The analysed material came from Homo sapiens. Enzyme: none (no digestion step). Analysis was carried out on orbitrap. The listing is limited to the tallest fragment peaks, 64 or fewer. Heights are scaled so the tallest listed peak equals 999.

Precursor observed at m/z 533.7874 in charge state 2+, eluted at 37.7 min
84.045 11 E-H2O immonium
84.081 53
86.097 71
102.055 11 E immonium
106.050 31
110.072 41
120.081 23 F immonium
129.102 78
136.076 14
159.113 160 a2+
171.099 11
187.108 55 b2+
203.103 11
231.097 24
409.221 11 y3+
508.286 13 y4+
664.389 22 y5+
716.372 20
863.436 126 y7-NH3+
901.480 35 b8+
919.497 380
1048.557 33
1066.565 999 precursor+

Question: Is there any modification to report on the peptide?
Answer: No, there is none to report.

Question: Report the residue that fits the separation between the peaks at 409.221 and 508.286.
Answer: The gap comes to 99.065. The residue that fits is valine (V), residue mass 99.068.

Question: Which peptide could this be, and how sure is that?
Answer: SVSERVSRF (99%)